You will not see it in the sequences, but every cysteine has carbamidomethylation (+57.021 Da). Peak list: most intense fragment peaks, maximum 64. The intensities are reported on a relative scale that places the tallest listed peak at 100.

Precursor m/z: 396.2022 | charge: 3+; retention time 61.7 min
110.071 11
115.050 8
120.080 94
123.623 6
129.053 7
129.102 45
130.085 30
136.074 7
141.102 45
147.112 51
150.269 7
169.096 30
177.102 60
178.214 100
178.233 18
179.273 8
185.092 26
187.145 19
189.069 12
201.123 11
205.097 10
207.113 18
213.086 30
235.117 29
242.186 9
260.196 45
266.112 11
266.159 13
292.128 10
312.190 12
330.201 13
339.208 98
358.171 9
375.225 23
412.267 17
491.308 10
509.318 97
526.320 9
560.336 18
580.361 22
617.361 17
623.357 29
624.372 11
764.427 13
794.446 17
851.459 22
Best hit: MGFSFK(gg)DIK (0.99)
Calculated mass: 1185.5852 Da | Mass error: -0.4 ppm | Matched intensity: 31% | Protein: E3 ubiquitin-protein ligase XIAP (XIAP, P98170) | Residues: 382-390 | Organism: Homo sapiens | Neutral mass: 1185.585 Da | Stretches of unproven order: M1-G2
Fragment annotation:
120.080: immonium F
129.102: y1-H2O
130.085: y1-NH3
147.112: y1
189.069: b2
242.186: y2-H2O
260.196: y2
292.128: internal-GFS
375.225: y3
617.361: y4
764.427: y5
851.459: y6

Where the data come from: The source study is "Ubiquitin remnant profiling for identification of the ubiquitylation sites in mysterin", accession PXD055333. Sample species: Homo sapiens. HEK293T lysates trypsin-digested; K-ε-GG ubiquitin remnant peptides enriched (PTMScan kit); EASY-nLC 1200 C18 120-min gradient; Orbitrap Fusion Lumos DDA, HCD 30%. Recorded for this sample: strain: HEK293T; material: cells; genotype: mysterin RZ finger mutant (H4509A) overexpression; extract: K-ε-GG ubiquitin remnant peptide enrichment. Protein digestion was performed with trypsin. Instrument used: Orbitrap Fusion Lumos. Fragmentation used: HCD.